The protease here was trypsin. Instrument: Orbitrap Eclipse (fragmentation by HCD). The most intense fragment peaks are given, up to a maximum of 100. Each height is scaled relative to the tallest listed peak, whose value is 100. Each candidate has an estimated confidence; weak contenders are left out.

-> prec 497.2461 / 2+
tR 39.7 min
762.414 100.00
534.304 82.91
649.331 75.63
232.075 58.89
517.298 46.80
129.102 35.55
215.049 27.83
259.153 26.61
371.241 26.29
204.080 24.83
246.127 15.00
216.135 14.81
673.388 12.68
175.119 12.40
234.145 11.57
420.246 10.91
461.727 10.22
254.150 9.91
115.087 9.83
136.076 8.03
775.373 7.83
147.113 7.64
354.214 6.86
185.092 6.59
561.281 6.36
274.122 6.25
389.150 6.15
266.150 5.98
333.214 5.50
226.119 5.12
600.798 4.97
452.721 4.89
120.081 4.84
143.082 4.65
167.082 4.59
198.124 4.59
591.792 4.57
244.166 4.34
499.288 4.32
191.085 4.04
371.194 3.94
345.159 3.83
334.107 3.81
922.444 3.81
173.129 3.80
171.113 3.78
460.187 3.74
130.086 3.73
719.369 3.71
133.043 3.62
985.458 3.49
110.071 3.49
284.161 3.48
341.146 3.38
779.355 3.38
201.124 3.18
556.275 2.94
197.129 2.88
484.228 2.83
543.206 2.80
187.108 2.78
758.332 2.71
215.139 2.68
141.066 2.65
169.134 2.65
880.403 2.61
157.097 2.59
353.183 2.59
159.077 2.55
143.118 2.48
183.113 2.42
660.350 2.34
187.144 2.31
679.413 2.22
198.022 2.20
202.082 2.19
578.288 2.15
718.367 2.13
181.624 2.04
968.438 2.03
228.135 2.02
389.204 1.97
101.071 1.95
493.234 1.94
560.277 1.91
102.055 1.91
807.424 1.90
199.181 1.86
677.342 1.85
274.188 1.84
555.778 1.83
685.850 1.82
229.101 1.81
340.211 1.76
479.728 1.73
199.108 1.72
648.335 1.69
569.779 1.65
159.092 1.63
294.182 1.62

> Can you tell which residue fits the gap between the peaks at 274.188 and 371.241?
Taking the difference yields 97.053, in agreement with proline (P), residue mass 97.053.

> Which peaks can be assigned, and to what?
y1 (175.12), y2 (274.19), y3 (371.24), y4 (534.30), y5 (649.33), y6 (762.41), y7 (922.44), y7²⁺ (461.73), b2 (232.08), b3 (345.16), b4 (460.19), y3-NH3 (354.21), y7-H2O²⁺ (452.72), a2 (204.08), internal-PV-CO (169.13), internal-PV (197.13), internal-C[+57.0215]L-CO (246.13), internal-C[+57.0215]L (274.12), internal-C[+57.0215]LD (389.15), imm(C(cam)) (133.04), imm(Y) (136.08)

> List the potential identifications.
AC[+57.0215]LDYPVR
Match probability: 99%
Likely co-fragmented peptide: SKPQDSDKLNSLGVPSVSK, 4+, precursor 497.27. Ions: y1 (147.11), b2 (216.14), y2 (234.15), y3 (333.21), y4 (420.25), y5 (517.30), b5 (556.28), y7 (673.39), b7 (758.33)